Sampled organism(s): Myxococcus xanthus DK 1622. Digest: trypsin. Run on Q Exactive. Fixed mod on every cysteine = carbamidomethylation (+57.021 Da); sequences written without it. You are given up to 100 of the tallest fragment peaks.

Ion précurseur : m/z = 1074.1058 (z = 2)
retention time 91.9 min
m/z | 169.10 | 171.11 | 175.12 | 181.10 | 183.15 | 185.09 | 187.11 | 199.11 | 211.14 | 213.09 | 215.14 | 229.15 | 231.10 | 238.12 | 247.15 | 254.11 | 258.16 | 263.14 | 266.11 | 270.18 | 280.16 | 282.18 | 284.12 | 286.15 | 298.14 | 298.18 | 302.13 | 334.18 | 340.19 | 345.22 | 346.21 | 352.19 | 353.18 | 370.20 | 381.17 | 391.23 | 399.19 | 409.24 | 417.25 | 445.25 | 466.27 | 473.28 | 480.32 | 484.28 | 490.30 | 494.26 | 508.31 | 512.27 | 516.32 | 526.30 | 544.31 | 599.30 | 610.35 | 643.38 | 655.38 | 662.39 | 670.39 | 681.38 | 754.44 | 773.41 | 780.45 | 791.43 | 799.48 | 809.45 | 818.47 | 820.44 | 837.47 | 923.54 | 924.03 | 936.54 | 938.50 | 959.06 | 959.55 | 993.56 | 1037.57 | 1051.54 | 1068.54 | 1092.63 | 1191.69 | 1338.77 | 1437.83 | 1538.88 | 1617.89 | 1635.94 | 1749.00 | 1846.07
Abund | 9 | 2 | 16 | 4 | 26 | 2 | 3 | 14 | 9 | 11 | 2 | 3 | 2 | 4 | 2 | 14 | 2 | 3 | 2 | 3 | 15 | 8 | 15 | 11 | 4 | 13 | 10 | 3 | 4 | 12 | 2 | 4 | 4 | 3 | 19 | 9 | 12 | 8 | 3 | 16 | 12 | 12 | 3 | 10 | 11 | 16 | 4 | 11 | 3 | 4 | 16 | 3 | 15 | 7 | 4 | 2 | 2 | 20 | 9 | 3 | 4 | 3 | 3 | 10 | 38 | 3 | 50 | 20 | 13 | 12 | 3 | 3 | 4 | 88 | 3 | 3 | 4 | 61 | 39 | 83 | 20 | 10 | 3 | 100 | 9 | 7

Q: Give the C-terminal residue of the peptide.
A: Arginine, symbol R.

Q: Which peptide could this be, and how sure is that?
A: ETAPLPTVFVVGVGVAHQGLR - 0.99

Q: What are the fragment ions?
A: {"175.12": "y1", "345.22": "y3", "473.28": "y4", "610.35": "y5", "681.38": "y6", "780.45": "y7", "837.47": "y8", "936.54": "y9", "993.56": "y10", "1092.63": "y11", "1191.69": "y12", "1338.77": "y13", "1437.83": "y14", "1538.88": "y15", "1635.94": "y16", "818.47": "y16++", "1749.00": "y17", "1846.07": "y18", "923.54": "y18++", "959.06": "y19++", "231.10": "b2", "302.13": "b3", "399.19": "b4", "512.27": "b5", "820.44": "y8-NH3", "213.09": "b2-H2O", "284.12": "b3-H2O", "381.17": "b4-H2O", "494.26": "b5-H2O", "791.43": "b8-H2O", "938.50": "b9-H2O", "1037.57": "b10-H2O", "484.28": "a5", "169.10": "AP internal", "171.11": "VA internal", "181.10": "PT-H2O internal", "183.15": "PL-CO internal", "199.11": "PT internal", "211.14": "PL internal", "247.15": "VF internal", "280.16": "PTV-H2O internal", "282.18": "APL internal", "298.18": "PTV internal", "346.21": "VFV internal", "409.24": "PLPT internal", "445.25": "PTVF internal", "508.31": "PLPTV internal", "544.31": "PTVFV internal", "643.38": "PTVFVV internal", "655.38": "PLPTVF internal", "959.55": "y19++ isotope"}